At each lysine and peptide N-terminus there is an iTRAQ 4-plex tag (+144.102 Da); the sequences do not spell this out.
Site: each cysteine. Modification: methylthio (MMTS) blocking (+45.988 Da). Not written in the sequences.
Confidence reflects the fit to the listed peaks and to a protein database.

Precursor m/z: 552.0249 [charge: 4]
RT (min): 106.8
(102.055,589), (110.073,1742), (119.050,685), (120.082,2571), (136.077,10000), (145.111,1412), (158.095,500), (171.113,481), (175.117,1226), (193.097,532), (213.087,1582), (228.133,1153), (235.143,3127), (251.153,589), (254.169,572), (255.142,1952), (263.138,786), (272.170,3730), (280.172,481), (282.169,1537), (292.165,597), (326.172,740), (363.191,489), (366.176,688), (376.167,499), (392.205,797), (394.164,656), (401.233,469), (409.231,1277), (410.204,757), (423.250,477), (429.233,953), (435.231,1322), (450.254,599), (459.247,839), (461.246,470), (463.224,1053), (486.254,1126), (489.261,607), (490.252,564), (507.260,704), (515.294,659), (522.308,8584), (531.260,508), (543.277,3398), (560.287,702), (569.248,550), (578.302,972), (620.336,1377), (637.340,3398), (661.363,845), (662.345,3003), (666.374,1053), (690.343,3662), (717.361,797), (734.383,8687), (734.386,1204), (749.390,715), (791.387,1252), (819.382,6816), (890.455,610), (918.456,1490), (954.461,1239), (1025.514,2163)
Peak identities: 136.077 Y immonium, 522.308 y4, 819.382 b6, 272.170 y2, 690.343 b5, 543.277 b4, 637.340 y5, 662.345 a5, 120.082 F immonium, 1025.514 y9, 255.142 y2-NH3, 110.073 H immonium, 213.087 internal-PD, 282.169 b1, 918.456 b7, 409.231 y3, 791.387 a6, 954.461 y8, 175.117 y1, 734.386 y6, 228.133 internal-VAG, 486.254 b3, 463.224 internal-PDIH, 429.233 b2, 392.205 y3-NH3, 717.361 y6-NH3, 263.138 b4-H2O 2+, 410.204 b6 2+, 326.172 internal-PDI, 749.390 y13-H2O 2+, 366.176 internal-DIH, 890.455 a7, 102.055 E immonium, 254.169 a1, 158.095 y1-NH3, 171.113 internal-VA, 401.233 a2
Call: HFGGFEVYVAGYPDIHPR
Estimated confidence: almost certain
Modified residues: only the fixed ones
Mass error: -10.0 ppm
Matched intensity: 71%
Cleavages seen: 15 of 17
Organism: Acidithiobacillus ferrooxidans
Observed mass: 2204.070 Da
Residues the ladder does not order: Y8-V9, G11-Y12

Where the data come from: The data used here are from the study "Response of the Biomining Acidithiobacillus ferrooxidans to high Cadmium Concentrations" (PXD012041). The biological source of the sample is Acidithiobacillus ferrooxidans ATCC 53993. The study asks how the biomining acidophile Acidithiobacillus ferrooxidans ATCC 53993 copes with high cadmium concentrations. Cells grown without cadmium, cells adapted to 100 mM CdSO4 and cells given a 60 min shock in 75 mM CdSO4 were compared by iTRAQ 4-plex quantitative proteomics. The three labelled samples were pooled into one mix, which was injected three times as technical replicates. Recorded for this sample: strain: ATCC 53993; material: cells; itraq mix: control (114), adapted to 100 mM CdSO4 (115), 60 min shock in 75 mM CdSO4 (116). The digestion used trypsin. The experiment used TripleTOF 5600 as its mass spectrometer.